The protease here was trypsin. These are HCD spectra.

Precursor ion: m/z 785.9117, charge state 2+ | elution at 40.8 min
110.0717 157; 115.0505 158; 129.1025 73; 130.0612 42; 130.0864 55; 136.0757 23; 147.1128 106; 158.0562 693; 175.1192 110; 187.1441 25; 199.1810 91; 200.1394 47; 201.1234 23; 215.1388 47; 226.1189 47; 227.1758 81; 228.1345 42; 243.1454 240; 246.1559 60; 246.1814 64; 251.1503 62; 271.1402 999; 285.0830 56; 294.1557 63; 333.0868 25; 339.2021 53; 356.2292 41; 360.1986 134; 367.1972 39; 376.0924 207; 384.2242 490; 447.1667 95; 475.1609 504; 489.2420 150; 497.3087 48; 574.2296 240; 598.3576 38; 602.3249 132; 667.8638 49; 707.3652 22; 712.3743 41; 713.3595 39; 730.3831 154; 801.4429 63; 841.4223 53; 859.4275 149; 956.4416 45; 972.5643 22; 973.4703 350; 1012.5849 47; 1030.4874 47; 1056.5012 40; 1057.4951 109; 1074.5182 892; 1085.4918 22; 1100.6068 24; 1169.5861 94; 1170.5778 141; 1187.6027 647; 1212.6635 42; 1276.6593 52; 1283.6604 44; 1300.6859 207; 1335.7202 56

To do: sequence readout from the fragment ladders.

The neutral mass calculated from the precursor m/z 785.9117 and charge 2+ is 1569.809 Da.

y series from the C-terminal end, starting value H2O + H+ (19.018):
y1 175.1192: +156.1014 = R
y2 246.1559: +71.0367 = A
y3 360.1986: +114.0427 = N
y4 489.2420: +129.0434 = E
y5 602.3249: +113.0829 = L/I
y6 730.3831: +128.0582 = Q
y7 859.4275: +129.0444 = E
y8 973.4703: +114.0428 = N
y9 1074.5182: +101.0479 = T
y10 1187.6027: +113.0845 = L/I
y11 1300.6859: +113.0832 = L/I
Subtract the last y ion from the whole peptide (MH+): 270.13 = a gap (could be N + R, in either order)

The b-ion series, read from the N-terminus, with a start of 1.007 (one proton):
b1 158.0562: +157.0489 = N with the terminal +43.01
b2 271.1402: +113.0840 = L/I
b3 384.2242: +113.0840 = L/I
b4 497.3087: +113.0845 = L/I
b5 598.3576: +101.0489 = T

So the match is [Carbamyl]-NILLTNEQLENAR, and its mass works out to 1569.811 Da. The masses do not tell L from I, so that choice is not read from the ladders.

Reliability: fairly confident, 90%
Identified fragments: y1+ at 175.1192, y2+ at 246.1559, y3+ at 360.1986, y4+ at 489.2420, y5+ at 602.3249, y6+ at 730.3831, y7+ at 859.4275, y8+ at 973.4703, y9+ at 1074.5182, y10+ at 1187.6027, y11+ at 1300.6859, b1+ at 158.0562, b2+ at 271.1402, b3+ at 384.2242, b4+ at 497.3087, b5+ at 598.3576, y6-H2O+ at 712.3743, y6-NH3+ at 713.3595, y7-H2O+ at 841.4223, y8-NH3+ at 956.4416, y9-H2O+ at 1056.5012, y9-NH3+ at 1057.4951, y10-H2O+ at 1169.5861, y10-NH3+ at 1170.5778, y11-NH3+ at 1283.6604, b3-NH3+ at 367.1972, a1+ at 130.0612, a2+ at 243.1454, a3+ at 356.2292, LT-CO internal at 187.1441, IL-CO internal at 199.1810, LT internal at 215.1388, IL internal at 227.1758